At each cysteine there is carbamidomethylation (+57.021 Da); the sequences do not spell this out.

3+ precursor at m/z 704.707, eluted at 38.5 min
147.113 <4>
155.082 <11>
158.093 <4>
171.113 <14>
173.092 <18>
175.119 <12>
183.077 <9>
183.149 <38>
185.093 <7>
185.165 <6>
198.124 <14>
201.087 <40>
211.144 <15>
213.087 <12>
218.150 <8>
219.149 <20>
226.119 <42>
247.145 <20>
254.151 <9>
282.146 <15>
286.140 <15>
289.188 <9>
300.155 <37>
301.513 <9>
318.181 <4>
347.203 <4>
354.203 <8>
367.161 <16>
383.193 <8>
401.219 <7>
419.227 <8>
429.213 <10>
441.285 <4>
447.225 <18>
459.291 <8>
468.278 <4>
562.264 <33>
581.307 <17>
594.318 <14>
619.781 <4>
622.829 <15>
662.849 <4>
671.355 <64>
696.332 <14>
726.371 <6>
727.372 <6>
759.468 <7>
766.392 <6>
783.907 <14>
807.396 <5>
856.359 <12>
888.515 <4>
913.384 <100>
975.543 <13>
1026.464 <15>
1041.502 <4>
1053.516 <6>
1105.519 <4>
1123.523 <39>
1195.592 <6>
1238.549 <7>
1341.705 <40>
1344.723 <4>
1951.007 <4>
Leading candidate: EAVFVPQPGPDSETAKGIAAK [almost certain, 99%]
Chemical formula: C94H150N24O31 | Theoretical neutral mass: 2111.0899 Da | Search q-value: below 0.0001 | Protein's organism: Streptomyces peucetius | Neutral mass: 2111.099 Da
Annotation:
147.113 <4> = y1
155.082 <11> = ?
158.093 <4> = ?
171.113 <14> = ?
173.092 <18> = a2
175.119 <12> = ?
183.077 <9> = b2-18
183.149 <38> = ?
185.093 <7> = ?
185.165 <6> = ?
198.124 <14> = ?
201.087 <40> = b2
211.144 <15> = ?
213.087 <12> = ?
218.150 <8> = y2
219.149 <20> = ?
226.119 <42> = ?
247.145 <20> = ?
254.151 <9> = ?
282.146 <15> = b3-18
286.140 <15> = ?
289.188 <9> = y3
300.155 <37> = b3
301.513 <9> = ?
318.181 <4> = internal AVF
347.203 <4> = ?
354.203 <8> = ?
367.161 <16> = internal PGPD
383.193 <8> = ?
401.219 <7> = ?
419.227 <8> = a4
429.213 <10> = b4-18
441.285 <4> = ?
447.225 <18> = b4
459.291 <8> = y5
468.278 <4> = ?
562.264 <33> = ?
581.307 <17> = ?
594.318 <14> = y12^2
619.781 <4> = ?
622.829 <15> = y13^2
662.849 <4> = y14-17^2
671.355 <64> = y14^2
696.332 <14> = ?
726.371 <6> = y15-18^2
727.372 <6> = ?
759.468 <7> = y8
766.392 <6> = ?
783.907 <14> = y16^2
807.396 <5> = ?
856.359 <12> = ?
888.515 <4> = y9
913.384 <100> = ?
975.543 <13> = y10
1026.464 <15> = ?
1041.502 <4> = ?
1053.516 <6> = ?
1105.519 <4> = ?
1123.523 <39> = ?
1195.592 <6> = ?
1238.549 <7> = ?
1341.705 <40> = y14
1344.723 <4> = ?
1951.007 <4> = ?
Probably mixed in: VADPIGCDSFTAR (2+), giving 171.11 -> b2, 175.12 -> y1, 286.14 -> b3, 347.20 -> y3, 383.19 -> b4, 581.31 -> y5, 696.33 -> y6, 856.36 -> y7, 913.38 -> y8, 1026.46 -> y9, 1123.52 -> y10, 1238.55 -> y11

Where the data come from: The origin of the sample is Streptomyces peucetius subsp. caesius. Protease for the digest: trypsin. Precursors were fragmented using HCD; instrument: Q Exactive HF.